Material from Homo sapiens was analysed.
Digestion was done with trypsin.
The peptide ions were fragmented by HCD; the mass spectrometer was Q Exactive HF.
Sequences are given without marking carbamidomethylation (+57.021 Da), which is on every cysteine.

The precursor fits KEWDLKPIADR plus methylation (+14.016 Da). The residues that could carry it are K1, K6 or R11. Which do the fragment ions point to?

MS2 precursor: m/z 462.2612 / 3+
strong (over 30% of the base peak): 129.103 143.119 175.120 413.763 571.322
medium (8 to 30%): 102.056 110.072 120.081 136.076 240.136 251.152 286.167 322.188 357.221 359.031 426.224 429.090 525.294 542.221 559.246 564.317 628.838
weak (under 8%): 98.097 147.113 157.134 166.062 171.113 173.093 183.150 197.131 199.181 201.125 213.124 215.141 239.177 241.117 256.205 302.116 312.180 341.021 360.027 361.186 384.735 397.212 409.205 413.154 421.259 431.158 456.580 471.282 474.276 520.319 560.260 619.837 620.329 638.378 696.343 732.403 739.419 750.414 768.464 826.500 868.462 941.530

The ion evidence from y7++ at 413.763, y9++ at 564.317 and y10++ at 628.838 matches a modified K6 and not a modification on K1. ion(s): y1 at 175.120, y5++ at 286.167 and y5 at 571.322 | fits: K6 | does not fit: R11. The modification is placed on K6, which gives KEWDLK(me)PIADR.

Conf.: 90%
Fragment matches: 102.056 (immonium E), 175.120 (y1), 240.136 (b2-H2O), 241.117 (b2-NH3), 256.205 (internal-LK(me)), 286.167 (y5++), 302.116 (internal-WD), 357.221 (y6++), 361.186 (y3), 397.212 (internal-PIAD), 413.763 (y7++), 431.158 (internal-EWD), 456.580 (precursor-NH3+++), 471.282 (y8++), 474.276 (y4), 542.221 (b4-NH3), 559.246 (b4), 564.317 (y9++), 571.322 (y5), 619.837 (y10-H2O++), 620.329 (y10-NH3++), 628.838 (y10++), 826.500 (y7), 941.530 (y8)